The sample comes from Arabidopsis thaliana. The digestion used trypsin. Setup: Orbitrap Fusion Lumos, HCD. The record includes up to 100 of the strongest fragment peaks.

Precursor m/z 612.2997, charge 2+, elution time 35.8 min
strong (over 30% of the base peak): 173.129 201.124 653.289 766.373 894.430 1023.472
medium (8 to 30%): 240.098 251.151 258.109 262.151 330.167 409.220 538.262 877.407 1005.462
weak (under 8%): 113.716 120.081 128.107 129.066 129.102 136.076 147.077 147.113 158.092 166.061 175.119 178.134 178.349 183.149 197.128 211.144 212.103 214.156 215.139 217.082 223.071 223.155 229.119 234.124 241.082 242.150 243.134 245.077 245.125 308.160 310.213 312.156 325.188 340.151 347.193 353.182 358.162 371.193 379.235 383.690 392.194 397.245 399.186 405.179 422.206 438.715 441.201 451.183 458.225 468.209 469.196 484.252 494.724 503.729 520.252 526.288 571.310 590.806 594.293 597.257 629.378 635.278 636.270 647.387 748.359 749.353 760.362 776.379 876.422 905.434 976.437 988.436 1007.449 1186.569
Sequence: SLEQLDEFSR, probability 0.99
Modified residues: none
Elemental formula: C52H82N14O20
Theoretical neutral mass: 1222.5830 Da
Error: +1.5 ppm
Matched intensity: 82%
Cleavages seen: 8 of 9
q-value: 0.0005
From protein: Cytochrome b559 subunit alpha (psbE, P56779)
Location: 72-81
Cleavage: one end was not made by the enzyme
Fragment ions:
* 120.081 = imm F
* 158.092 = y1-NH3+
* 173.129 = a2+
* 175.119 = y1+
* 201.124 = b2+
* 214.156 = internal QL-CO
* 215.139 = internal LE-CO
* 217.082 = internal DE-CO
* 229.119 = internal LD
* 240.098 = internal EQ-H2O
* 242.150 = internal QL
* 243.134 = internal LE
* 245.077 = internal DE
* 245.125 = y2-NH3+
* 258.109 = internal EQ
* 262.151 = y2+
* 312.156 = b3-H2O+
* 330.167 = b3+
* 340.151 = internal LDE-H2O
* 353.182 = internal LEQ-H2O
* 358.162 = internal LDE
* 371.193 = internal LEQ
* 383.690 = y6++
* 392.194 = y3-NH3+
* 409.220 = y3+
* 438.715 = y7-H2O++
* 441.201 = b4-NH3+
* 458.225 = b4+
* 503.729 = y8-NH3++
* 520.252 = y4-H2O+
* 538.262 = y4+
* 571.310 = b5+
* 635.278 = y5-H2O+
* 653.289 = y5+
* 748.359 = y6-H2O+
* 749.353 = y6-NH3+
* 766.373 = y6+
* 876.422 = y7-H2O+
* 877.407 = y7-NH3+
* 894.430 = y7+
* 1005.462 = y8-H2O+
* 1023.472 = y8+